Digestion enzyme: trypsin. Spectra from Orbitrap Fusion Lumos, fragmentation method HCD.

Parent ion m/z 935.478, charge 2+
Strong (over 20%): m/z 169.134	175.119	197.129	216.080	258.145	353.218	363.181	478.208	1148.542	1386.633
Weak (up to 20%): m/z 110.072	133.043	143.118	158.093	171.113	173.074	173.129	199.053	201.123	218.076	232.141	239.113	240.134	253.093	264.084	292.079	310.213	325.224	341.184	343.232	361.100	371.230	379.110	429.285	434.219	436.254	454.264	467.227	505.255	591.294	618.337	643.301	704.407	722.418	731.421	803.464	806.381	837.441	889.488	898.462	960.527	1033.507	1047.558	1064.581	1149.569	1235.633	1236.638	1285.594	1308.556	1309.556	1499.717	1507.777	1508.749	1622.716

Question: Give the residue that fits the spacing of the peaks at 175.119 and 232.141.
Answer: Observed difference: 57.022. Matching residue: glycine (G). Residue mass: 57.021.

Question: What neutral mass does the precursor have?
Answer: Applying (m/z − 1.00728) × 2 yields 1868.941 Da.

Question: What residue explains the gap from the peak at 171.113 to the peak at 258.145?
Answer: Measured gap 87.032 versus residue mass 87.032: a match to serine (S).

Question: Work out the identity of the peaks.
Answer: 363.181 is y3; 478.208 is y4; 258.145 is b3; 1148.542 is y10; 353.218 is b4-H2O; 175.119 is y1; 1386.633 is y12; 110.072 is immonium H; 1285.594 is y11; 240.134 is b3-H2O; 806.381 is y7; 1033.507 is y9; 371.230 is b4; 232.141 is y2; 1507.777 is b14; 171.113 is b2; 173.129 is internal-LS-CO; 837.441 is b8; 143.118 is a2; 591.294 is y5; 1047.558 is b10-NH3; 253.093 is internal-HD; 1499.717 is y13; 239.113 is internal-TH; 643.301 is y11++; 704.407 is b7-H2O; 343.232 is a4; 201.123 is internal-LS; 898.462 is y16-NH3++; 467.227 is internal-LTHD; 1064.581 is b10; 158.093 is y1-NH3; 722.418 is b7

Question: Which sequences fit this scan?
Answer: GLSILTHDVQSQLN(deam)MGR - 99%

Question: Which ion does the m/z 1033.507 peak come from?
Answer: Identity of m/z 1033.507: y9 - the last 9 residues (VQSQLNMGR), charge 1+.

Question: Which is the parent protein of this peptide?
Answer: Talin rod domain-containing protein 1 (TLNRD1, Q9H1K6), residues 88 to 104.